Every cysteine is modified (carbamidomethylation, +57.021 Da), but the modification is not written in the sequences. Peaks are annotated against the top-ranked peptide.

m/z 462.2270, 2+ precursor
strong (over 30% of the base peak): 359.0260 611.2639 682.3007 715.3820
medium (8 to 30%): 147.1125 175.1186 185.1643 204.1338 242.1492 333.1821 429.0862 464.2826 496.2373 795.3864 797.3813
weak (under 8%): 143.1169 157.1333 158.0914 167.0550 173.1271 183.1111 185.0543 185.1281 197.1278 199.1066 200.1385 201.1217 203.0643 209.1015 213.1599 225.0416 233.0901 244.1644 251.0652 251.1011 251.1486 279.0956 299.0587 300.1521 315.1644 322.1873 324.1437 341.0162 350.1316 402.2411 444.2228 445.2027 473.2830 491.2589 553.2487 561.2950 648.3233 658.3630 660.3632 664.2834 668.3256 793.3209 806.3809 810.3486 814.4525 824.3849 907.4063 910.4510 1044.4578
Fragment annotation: 147.11 is y1, 204.13 is y2, 496.24 is y4, 611.26 is y5, 682.30 is y6, 795.39 is y7, 242.15 is b3, 315.16 is y3-H2O, 300.15 is internal LAD, 350.13 is internal ADY
Top candidate: GALADYEGK (firm, 99%)
PTMs: none
Molecular formula: C40H62N10O15
Theoretical neutral mass: 922.4396 Da
Matched intensity: 35%
Cleavages seen: 6 of 8
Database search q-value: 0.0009
Protein match: Zinc finger protein 185 (ZNF185, O15231)
Position in protein: 403-411
Protein's organism: Homo sapiens
Order not shown by the fragments: G1-A2, Y6-E7

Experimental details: Species: Homo sapiens. The sample: material: kidney glomeruli (laser-microdissected, FFPE biopsy); clinical group: membranous nephropathy. Digestion enzyme: trypsin. The measurements were made on Q Exactive.